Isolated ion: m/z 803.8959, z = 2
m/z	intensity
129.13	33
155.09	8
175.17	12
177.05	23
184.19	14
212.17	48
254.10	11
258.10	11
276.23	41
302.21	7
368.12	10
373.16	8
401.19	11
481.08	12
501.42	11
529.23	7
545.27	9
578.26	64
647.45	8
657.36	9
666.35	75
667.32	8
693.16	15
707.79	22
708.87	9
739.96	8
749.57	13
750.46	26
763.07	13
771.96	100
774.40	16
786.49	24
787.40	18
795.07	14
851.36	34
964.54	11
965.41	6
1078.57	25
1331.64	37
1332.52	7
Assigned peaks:
* 175.17 = y1
* 578.26 = y6
* 750.46 = y8
* 851.36 = y9
* 964.54 = y10
* 1078.57 = y11
* 739.96 = y15++
* 373.16 = b3
* 529.23 = b5
* 258.10 = b2-H2O
* 501.42 = a5
* 276.23 = y2 or b2
* 657.36 = y14-H2O++ or b14-H2O++
* 666.35 = y14++ or b14++
* 1331.64 = y14 or b14
* 795.07 = precursor-H2O++
* 965.41 = y10 13C
Best candidate: KM[Oxidation]PGVNLTGN[Deamidated]SASGTR
Est. probability: 95%
Mods: oxidation on M2 and deamidation on N10
Molecular formula: C64H111N21O25S
Mass error: -0.5 ppm
Matched intensity: 48%
Backbone bonds with an ion: 8 of 15
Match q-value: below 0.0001
Neutral mass: 1605.777 Da

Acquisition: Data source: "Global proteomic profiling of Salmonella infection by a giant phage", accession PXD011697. Cells pelleted, boiled in SDS buffer, separated on 12% SDS-PAGE, each lane cut into six slices, reduced (TCEP), alkylated (iodoacetamide), trypsin digested in gel; HPLC-ESI-MS/MS on Orbitrap Fusion Lumos. Digestion of the proteins employed trypsin. The spectra were recorded on Orbitrap Fusion Lumos. Fragment m/z values are accurate only to about 0.5.